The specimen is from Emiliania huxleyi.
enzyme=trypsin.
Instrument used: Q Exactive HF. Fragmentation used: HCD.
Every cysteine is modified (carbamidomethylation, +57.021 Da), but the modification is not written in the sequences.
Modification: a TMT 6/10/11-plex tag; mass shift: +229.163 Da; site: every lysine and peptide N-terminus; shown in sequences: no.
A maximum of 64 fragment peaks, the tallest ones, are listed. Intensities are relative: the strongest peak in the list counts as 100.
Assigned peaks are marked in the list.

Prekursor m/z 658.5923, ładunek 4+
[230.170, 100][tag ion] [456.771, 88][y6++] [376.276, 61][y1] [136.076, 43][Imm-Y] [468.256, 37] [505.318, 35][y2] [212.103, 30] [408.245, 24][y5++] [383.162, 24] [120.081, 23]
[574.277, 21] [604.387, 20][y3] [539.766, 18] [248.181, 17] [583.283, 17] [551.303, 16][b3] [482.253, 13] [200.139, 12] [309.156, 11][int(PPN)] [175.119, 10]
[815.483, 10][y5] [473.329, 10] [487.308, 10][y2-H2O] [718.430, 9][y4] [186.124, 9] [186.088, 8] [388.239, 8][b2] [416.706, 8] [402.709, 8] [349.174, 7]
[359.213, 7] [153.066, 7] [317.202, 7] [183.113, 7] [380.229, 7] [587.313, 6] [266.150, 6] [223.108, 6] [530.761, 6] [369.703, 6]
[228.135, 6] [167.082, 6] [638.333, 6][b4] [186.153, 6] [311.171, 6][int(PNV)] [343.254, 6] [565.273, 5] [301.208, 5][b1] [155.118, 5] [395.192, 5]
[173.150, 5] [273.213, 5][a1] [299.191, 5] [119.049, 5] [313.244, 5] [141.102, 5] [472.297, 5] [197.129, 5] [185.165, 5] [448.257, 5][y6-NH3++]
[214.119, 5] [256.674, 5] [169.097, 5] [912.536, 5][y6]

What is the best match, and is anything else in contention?
- ASYSM(ox)ELDSYEVVPPNVEK (high, 90%)

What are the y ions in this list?
y1, y2, y3, y4, y5 and y6.